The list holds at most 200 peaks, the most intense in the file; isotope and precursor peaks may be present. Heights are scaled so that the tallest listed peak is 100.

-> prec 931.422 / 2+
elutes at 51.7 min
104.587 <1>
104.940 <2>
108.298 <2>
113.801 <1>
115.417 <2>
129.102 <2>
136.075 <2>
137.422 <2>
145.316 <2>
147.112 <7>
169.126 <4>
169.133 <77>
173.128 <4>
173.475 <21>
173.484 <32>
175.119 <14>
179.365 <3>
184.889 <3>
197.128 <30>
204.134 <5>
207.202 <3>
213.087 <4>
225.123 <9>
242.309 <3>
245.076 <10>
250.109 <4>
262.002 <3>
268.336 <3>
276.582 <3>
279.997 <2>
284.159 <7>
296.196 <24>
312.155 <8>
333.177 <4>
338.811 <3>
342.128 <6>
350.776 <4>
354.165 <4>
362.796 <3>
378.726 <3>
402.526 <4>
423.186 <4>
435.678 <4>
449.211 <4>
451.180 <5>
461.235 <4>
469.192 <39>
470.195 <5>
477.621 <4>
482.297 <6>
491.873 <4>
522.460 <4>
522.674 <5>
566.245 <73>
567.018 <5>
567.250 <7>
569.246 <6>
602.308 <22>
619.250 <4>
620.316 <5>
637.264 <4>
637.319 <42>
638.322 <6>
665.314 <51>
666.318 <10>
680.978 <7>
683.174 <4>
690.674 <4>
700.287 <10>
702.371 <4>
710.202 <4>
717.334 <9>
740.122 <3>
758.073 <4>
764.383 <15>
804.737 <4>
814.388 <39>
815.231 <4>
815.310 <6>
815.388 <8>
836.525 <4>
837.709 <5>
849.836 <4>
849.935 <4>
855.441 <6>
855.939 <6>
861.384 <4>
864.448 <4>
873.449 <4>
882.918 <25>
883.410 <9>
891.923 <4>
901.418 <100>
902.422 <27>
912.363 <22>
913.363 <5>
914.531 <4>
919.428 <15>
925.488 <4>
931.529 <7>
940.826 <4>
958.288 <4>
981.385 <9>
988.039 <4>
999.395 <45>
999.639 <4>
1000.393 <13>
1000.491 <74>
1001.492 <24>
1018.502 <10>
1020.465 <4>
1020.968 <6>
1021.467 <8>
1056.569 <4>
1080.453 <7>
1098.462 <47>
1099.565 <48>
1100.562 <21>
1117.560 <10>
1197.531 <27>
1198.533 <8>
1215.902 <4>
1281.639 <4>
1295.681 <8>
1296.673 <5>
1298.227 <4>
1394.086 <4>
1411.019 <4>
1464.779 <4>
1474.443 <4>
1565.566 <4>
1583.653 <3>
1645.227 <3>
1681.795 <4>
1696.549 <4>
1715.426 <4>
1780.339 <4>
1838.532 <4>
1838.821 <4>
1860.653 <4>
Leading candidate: [Gln->pyro-Glu]-QLEDPVVVSPDMGGVT[Phospho]R
Assignment confidence: secure
Theoretical neutral mass: 1860.8329 Da
Intensity explained: 60%
Bonds covered: 12 of 16
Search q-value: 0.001
From protein: Ribose-phosphate pyrophosphokinase (prs, T0DUM5)
Peak labels: y1 175.119; a2 197.128; int. DP 213.087; b2 225.123; int. ED 245.076; int. VSP 284.159; int. PVV 296.196; int. DPV 312.155; int. EDP 342.128; b3 354.165; b4-H2O 451.180; b4 469.192; b4 iso1 470.195; int. PVVVS 482.297; b5 566.245; b5 iso1 567.250; y5 569.246; y6-H3PO4 602.308; a6 637.319; a6 iso1 638.322; b6 665.314; b6 iso1 666.318; y6 700.287; y7-H3PO4 717.334; b7 764.383; y8-H3PO4 814.388; y7 815.310; y8-H3PO4 iso1 815.388; y9-H3PO4 901.418; y9-H3PO4 iso1 902.422; y8 912.363; y8 iso1 913.363; y9-H2O 981.385; y9 999.395; y9 iso1 1000.393; y10-H3PO4 1000.491; y10-H3PO4 iso1 1001.492; y10-H2O 1080.453; y10 1098.462; y11 1197.531; y11 iso1 1198.533; y13-H3PO4 1295.681; y13-H3PO4 iso1 1296.673

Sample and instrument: Sample from Alicyclobacillus acidoterrestris. The peptides result from digestion with trypsin. The fragmentation method was HCD, and the measurements were made on Q Exactive HF.